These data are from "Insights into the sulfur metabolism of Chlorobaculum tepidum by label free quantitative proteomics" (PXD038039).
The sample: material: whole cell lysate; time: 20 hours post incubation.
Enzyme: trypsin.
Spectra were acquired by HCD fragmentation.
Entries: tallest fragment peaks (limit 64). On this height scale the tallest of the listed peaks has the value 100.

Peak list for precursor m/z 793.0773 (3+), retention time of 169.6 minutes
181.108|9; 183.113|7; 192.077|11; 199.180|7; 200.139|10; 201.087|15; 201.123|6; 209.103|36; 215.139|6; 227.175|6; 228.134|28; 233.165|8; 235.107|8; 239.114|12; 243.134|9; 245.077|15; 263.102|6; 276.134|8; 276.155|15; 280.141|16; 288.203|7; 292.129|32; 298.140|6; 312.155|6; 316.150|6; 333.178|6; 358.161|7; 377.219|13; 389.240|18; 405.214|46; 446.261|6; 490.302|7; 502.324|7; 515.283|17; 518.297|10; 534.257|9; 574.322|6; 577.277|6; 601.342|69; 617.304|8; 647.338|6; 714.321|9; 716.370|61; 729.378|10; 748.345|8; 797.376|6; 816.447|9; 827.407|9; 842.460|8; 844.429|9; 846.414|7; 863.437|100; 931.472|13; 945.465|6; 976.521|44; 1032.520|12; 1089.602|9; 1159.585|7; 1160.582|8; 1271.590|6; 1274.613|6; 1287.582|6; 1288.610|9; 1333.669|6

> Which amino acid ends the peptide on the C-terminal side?
It is arginine (R).

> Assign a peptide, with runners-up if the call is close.
GAVFQNNITVDELLFDGQQIR (0.99)

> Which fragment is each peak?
[(183.113, "int. TV-H2O"), (199.180, "int. LL-CO"), (200.139, "a3"), (201.123, "int. TV"), (215.139, "int. IT"), (227.175, "int. LL"), (228.134, "b3"), (235.107, "int. FD-CO"), (243.134, "int. EL"), (245.077, "int. DE"), (263.102, "int. FD"), (276.134, "int. FQ"), (288.203, "y2"), (298.140, "int. TVD-H2O"), (316.150, "int. TVD"), (358.161, "int. DEL"), (601.342, "y5"), (617.304, "b6"), (714.321, "b7-NH3"), (716.370, "y6"), (827.407, "b8-NH3"), (844.429, "b8"), (846.414, "y7-NH3"), (863.437, "y7"), (976.521, "y8"), (1089.602, "y9"), (1159.585, "b11"), (1160.582, "b11 13C"), (1271.590, "b12-NH3"), (1288.610, "b12"), (1333.669, "y11")]

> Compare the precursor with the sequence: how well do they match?
By calculation the m/z is 793.0764, which means an error of +1.1 ppm.

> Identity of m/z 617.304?
The peak at m/z 617.304 is assigned to b6, which represents the first 6 residues (GAVFQN), charge 1+.

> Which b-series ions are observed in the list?
b3, b6, b8, b11 and b12.

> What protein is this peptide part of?
Phytoene desaturase (CT0807, Q8KE83), residues 233 to 253.